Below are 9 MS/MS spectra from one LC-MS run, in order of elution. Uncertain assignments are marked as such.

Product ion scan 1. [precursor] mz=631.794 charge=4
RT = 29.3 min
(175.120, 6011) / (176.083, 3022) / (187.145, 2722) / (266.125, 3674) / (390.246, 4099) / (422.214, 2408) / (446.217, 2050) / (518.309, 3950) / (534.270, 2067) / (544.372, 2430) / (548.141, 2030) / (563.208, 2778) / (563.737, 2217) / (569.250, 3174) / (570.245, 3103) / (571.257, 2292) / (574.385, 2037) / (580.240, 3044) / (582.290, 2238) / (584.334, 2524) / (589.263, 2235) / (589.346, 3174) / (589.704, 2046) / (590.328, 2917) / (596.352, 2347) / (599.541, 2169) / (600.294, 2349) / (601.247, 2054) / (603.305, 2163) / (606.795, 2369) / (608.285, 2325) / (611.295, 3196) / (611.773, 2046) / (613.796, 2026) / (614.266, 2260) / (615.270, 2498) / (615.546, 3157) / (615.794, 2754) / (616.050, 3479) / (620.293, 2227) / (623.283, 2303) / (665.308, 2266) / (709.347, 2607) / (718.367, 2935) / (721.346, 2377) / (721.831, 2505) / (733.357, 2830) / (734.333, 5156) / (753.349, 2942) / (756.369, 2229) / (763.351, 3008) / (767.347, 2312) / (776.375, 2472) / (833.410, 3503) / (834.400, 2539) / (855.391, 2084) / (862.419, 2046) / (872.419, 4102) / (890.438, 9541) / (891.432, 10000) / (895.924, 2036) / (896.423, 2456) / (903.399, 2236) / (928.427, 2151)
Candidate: HQGVM[Oxidation]VGMGQKDSYVGDEAQSKR selected as M+1 (prob. 0.75); HQGVM[Oxidation]VGMGQ[Deamidated]KDSYVGDEAQSKR (prob. 0.05); anything else (prob. 0.20)
Identified fragments under the best match: 175.120 y1 | 390.246 y3 | 518.309 y4 | 589.346 y5 | 833.410 y7 | 890.438 y8 | 620.293 y11(2+) | 834.400 y15(2+) | 600.294 y16(3+) | 928.427 y17(2+) | 753.349 y21(3+) | 266.125 b2 | 422.214 b4 | 569.250 b5 | 903.399 b17(2+) | 872.419 y8-H2O | 611.295 y11-H2O(2+) | 733.357 y13-NH3(2+) | 615.546 precursor-CH4SO(4+) | 615.794 precursor-CH4SO(4+) iso1 | 616.050 precursor-CH4SO(4+) iso2

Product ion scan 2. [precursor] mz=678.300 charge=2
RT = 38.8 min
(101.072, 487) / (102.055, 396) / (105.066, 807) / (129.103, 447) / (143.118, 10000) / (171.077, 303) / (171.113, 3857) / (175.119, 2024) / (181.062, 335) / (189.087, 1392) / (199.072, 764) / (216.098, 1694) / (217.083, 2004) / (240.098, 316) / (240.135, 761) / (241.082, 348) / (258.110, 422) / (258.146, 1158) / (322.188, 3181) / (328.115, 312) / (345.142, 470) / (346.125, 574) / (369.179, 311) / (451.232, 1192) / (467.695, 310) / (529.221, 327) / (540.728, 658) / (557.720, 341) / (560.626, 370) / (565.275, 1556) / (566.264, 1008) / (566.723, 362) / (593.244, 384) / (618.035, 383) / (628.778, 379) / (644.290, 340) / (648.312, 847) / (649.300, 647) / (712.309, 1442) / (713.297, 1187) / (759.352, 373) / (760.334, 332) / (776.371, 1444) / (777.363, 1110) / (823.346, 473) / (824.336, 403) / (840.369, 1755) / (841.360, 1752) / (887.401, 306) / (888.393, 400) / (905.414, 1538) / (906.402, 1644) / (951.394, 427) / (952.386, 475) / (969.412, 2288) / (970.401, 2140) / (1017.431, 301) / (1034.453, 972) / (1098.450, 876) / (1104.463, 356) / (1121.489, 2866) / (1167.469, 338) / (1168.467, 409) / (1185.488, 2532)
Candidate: GISQ[Deamidated]EQM[Oxidation]NEFR (prob. 0.95)
Stretches of unproven order: G1-I2
Identified fragments: 175.119 y1 | 322.188 y2 | 451.232 y3 | 565.275 y4 | 712.309 y5 | 840.369 y6 | 969.412 y7 | 1098.450 y8 | 1185.488 y9 | 593.244 y9(2+) | 171.113 b2 | 258.146 b3 | 644.290 b6 | 648.312 y5-CH4SO | 776.371 y6-CH4SO | 823.346 y6-NH3 | 905.414 y7-CH4SO | 951.394 y7-H2O | 952.386 y7-NH3 | 1034.453 y8-CH4SO | 540.728 y8-H2O(2+) | 1121.489 y9-CH4SO | 1167.469 y9-H2O | 1168.467 y9-NH3 | 240.135 b3-H2O | 369.179 b4-H2O | 143.118 a2 | 189.087 internal SQ[Deamidated]-CO | 199.072 internal SQ[Deamidated]-H2O | 217.083 internal SQ[Deamidated] | 240.098 internal EQ-H2O | 258.110 internal EQ | 328.115 internal SQ[Deamidated]E-H2O | 346.125 internal SQ[Deamidated]E | 101.072 Q immonium | 102.055 E immonium

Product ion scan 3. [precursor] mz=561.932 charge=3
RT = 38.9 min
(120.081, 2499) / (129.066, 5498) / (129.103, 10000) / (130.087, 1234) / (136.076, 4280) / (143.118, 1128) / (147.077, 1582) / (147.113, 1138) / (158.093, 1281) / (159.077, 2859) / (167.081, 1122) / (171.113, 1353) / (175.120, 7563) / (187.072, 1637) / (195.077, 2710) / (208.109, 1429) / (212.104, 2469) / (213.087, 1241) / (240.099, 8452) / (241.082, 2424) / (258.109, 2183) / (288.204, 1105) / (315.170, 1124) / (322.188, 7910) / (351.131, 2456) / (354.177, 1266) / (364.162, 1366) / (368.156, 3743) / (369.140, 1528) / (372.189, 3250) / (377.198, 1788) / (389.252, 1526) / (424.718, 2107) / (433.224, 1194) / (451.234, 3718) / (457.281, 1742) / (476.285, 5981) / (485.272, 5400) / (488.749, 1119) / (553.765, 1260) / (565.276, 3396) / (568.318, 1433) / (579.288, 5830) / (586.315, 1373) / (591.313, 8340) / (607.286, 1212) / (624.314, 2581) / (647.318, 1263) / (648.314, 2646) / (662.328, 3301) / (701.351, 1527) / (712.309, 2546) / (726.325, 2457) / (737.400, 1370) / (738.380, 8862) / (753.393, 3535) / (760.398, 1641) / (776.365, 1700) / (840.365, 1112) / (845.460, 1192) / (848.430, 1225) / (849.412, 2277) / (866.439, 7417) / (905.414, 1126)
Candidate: DAKGISQEQM[Oxidation]QEFR selected as M+1 (prob. 0.45); DAKGISQ[Deamidated]EQM[Oxidation]QEFR (prob. 0.20); anything else (prob. 0.35)
The 1 Da shift has two readings: isotope or deamidation.
Identified fragments under the best match: 175.120 y1 | 322.188 y2 | 451.234 y3 | 579.288 y4 | 726.325 y5 | 187.072 b2 | 315.170 b3 | 372.189 b4 | 485.272 b5 | 158.093 y1-NH3 | 433.224 y3-H2O | 662.328 y5-CH4SO | 354.177 b4-H2O | 159.077 a2 | 457.281 a5 | 120.081 F immonium

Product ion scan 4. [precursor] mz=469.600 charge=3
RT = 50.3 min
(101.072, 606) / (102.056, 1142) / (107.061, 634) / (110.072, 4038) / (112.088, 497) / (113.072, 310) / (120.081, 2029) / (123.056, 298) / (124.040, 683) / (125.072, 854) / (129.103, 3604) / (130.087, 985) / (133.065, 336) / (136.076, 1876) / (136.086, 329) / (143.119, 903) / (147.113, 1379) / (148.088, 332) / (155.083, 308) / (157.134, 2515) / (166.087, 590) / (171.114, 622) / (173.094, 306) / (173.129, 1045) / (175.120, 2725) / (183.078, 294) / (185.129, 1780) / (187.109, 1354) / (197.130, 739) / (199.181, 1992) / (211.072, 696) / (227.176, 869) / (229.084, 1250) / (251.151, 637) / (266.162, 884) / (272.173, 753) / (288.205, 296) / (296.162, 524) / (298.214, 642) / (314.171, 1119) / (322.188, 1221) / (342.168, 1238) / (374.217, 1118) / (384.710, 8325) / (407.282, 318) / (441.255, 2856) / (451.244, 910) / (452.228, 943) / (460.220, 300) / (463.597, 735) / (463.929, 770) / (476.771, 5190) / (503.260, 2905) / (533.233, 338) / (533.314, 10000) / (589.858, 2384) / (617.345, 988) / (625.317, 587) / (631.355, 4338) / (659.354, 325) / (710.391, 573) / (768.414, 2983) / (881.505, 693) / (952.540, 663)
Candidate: [Formyl]-EAILAIHKEAQR (prob. 0.85); anything else (prob. 0.15)
Stretches of unproven order: E1-A2, A10-Q11
Identified fragments: 175.120 y1 | 374.217 y3 | 503.260 y4 | 631.355 y5 | 768.414 y6 | 384.710 y6(2+) | 881.505 y7 | 441.255 y7(2+) | 952.540 y8 | 476.771 y8(2+) | 533.314 y9(2+) | 589.858 y10(2+) | 229.084 b2 | 342.168 b3 | 211.072 b2-H2O | 314.171 a3 | 463.597 precursor-H2O(3+) | 463.929 precursor-NH3(3+) | 157.134 internal AI-CO | 185.129 internal AI | 199.181 internal IL-CO | 227.176 internal IL | 251.151 internal IH | 266.162 internal HK | 298.214 internal AIL | 322.188 internal AIH | 101.072 Q immonium | 102.056 E immonium | 110.072 H immonium | 112.088 R-NH3 immonium

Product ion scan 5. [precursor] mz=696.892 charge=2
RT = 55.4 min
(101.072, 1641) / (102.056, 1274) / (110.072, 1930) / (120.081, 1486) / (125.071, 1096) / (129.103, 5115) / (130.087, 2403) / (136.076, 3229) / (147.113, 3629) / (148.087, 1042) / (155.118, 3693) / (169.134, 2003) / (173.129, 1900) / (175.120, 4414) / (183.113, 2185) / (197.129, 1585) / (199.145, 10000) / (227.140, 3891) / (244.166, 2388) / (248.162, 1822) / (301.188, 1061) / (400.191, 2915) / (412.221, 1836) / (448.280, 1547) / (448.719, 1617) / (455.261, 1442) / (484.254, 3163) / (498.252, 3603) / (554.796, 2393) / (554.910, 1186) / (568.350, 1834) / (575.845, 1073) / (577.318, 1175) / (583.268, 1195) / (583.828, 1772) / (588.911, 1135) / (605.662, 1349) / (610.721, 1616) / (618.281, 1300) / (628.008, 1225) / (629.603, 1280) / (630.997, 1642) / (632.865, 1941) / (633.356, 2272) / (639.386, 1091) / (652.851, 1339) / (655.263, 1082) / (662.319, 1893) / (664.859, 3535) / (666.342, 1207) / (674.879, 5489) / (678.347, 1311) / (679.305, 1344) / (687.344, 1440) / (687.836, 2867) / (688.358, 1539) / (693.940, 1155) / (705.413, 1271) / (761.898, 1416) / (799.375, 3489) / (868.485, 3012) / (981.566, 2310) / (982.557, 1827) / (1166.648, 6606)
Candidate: [Delta:H(2)C(2)]-TVGQLYKESLTK (prob. 0.75); anything else (prob. 0.25)
Identified fragments: 147.113 y1 | 248.162 y2 | 448.280 y4 | 577.318 y5 | 705.413 y6 | 868.485 y7 | 981.566 y8 | 1166.648 y10 | 583.828 y10(2+) | 633.356 y11(2+) | 227.140 b2 | 412.221 b4 | 129.103 y1-H2O | 130.087 y1-NH3 | 199.145 a2 | 101.072 Q immonium | 102.056 E immonium | 136.076 Y immonium

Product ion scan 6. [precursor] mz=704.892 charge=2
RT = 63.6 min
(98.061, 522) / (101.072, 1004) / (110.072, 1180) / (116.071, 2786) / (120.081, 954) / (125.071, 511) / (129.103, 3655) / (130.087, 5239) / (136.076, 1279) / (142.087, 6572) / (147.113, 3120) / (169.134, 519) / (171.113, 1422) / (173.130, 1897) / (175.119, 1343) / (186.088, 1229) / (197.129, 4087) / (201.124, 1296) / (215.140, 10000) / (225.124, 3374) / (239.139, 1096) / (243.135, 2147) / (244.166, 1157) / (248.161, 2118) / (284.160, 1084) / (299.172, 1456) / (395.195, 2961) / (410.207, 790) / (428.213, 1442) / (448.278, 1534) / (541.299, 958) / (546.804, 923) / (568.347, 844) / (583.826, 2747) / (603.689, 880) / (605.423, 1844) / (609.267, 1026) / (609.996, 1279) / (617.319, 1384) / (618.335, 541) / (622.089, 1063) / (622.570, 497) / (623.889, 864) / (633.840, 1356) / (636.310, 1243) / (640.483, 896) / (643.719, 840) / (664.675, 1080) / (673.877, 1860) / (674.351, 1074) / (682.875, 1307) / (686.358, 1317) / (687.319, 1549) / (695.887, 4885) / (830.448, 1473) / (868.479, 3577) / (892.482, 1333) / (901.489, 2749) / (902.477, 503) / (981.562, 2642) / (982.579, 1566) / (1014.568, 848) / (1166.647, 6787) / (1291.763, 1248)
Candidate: [Acetyl]-TVGQLYKESLTK (prob. 0.75); anything else (prob. 0.25)
Identified fragments: 147.113 y1 | 248.161 y2 | 448.278 y4 | 868.479 y7 | 981.562 y8 | 1166.647 y10 | 583.826 y10(2+) | 243.135 b2 | 428.213 b4 | 541.299 b5 | 129.103 y1-H2O | 130.087 y1-NH3 | 546.804 y9-NH3(2+) | 225.124 b2-H2O | 410.207 b4-H2O | 686.358 b6-H2O | 116.071 a1 | 215.140 a2 | 695.887 precursor-H2O(2+) | 173.130 internal SL-CO | 186.088 internal GQ | 201.124 internal SL | 299.172 internal GQL | 101.072 Q immonium | 136.076 Y immonium

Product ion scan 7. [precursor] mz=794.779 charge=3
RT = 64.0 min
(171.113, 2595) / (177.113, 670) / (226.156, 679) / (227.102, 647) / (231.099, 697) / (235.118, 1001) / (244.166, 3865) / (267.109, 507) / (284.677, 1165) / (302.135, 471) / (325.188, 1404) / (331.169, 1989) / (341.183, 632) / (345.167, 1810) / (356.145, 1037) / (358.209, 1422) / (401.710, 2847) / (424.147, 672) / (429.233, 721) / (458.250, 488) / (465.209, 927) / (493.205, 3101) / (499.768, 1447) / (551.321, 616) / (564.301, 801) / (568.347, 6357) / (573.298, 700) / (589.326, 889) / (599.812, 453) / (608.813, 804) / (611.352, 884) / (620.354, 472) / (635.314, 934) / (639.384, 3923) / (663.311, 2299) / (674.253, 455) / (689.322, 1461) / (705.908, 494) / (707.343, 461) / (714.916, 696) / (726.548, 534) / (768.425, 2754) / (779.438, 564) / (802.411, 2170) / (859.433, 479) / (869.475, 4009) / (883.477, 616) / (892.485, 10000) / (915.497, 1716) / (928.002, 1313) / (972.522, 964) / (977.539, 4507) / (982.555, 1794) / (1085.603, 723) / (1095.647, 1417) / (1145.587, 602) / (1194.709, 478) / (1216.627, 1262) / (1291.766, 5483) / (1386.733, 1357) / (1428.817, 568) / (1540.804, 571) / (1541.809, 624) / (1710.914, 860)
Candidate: VAPEEHPVLLTEAPLNPKRNR selected as M+2 (prob. 0.80); anything else (prob. 0.20)
Identified fragments: 171.113 b2 | 663.311 b6 | 859.433 b8 | 972.522 b9 | 1085.603 b10 | 1386.733 b13 | 1710.914 b16 | 589.326 y10-NH3(2+) | 635.314 a6

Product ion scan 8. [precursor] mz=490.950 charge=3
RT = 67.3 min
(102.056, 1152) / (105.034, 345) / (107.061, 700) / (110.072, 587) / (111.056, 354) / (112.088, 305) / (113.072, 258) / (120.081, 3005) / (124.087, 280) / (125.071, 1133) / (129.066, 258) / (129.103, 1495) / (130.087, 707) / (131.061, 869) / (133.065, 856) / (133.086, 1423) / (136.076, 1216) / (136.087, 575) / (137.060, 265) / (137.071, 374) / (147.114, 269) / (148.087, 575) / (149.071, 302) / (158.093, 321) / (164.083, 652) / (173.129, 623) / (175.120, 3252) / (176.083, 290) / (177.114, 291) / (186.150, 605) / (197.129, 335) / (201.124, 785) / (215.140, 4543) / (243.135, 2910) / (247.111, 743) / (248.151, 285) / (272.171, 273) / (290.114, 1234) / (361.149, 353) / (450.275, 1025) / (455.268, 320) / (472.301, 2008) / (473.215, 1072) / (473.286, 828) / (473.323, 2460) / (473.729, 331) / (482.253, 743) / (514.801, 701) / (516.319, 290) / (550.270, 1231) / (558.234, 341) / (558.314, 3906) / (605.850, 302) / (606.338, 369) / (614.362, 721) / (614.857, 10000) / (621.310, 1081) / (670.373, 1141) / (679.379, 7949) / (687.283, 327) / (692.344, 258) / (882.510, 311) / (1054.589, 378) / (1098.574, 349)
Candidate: IEISELNRVIQ[Deamidated]R (prob. 0.95)
Stretches of unproven order: L6-R8, I10-Q11
Identified fragments: 175.120 y1 | 516.319 y4 | 450.275 y7(2+) | 514.801 y8(2+) | 558.314 y9(2+) | 614.857 y10(2+) | 679.379 y11(2+) | 243.135 b2 | 1054.589 b9 | 158.093 y1-NH3 | 882.510 y7-NH3 | 605.850 y10-H2O(2+) | 606.338 y10-NH3(2+) | 670.373 y11-H2O(2+) | 215.140 a2 | 173.129 internal IS-CO | 201.124 internal IS | 102.056 E immonium | 112.088 R-NH3 immonium

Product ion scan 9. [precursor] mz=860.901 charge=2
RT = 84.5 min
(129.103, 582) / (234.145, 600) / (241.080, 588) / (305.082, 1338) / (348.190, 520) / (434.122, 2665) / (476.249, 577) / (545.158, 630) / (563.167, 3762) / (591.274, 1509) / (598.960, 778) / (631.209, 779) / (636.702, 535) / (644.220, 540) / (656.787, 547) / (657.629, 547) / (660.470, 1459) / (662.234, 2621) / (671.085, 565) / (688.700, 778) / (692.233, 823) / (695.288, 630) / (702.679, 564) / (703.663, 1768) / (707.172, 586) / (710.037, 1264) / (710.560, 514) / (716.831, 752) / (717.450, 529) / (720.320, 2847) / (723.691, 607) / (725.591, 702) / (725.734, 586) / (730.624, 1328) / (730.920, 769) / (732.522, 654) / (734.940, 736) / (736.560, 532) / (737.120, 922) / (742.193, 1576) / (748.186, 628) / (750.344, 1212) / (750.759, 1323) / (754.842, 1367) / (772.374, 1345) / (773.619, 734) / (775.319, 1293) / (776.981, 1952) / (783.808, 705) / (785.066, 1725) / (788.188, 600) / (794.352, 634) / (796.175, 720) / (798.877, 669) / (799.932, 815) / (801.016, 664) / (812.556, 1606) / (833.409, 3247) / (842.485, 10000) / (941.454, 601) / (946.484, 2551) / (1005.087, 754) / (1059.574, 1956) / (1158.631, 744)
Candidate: [Formyl]-M[Oxidation]EEEVLLLEDQNSK (prob. 0.85); anything else (prob. 0.15)
Organism: Mus musculus; Stretches of unproven order: M1-E2, S13-K14
Identified fragments: 234.145 y2 | 348.190 y3 | 476.249 y4 | 591.274 y5 | 720.320 y6 | 833.409 y7 | 946.484 y8 | 1059.574 y9 | 1158.631 y10 | 305.082 b2 | 434.122 b3 | 563.167 b4 | 662.234 b5 | 775.319 b6 | 129.103 y1-H2O | 241.080 b2-CH4SO | 545.158 b4-H2O | 644.220 b5-H2O

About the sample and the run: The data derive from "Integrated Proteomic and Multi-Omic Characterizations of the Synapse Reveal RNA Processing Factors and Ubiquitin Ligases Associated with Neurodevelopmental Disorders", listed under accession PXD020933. The study covers Homo sapiens and Mus musculus. For digestion, trypsin was used. Spectra from Q Exactive, fragmentation method HCD.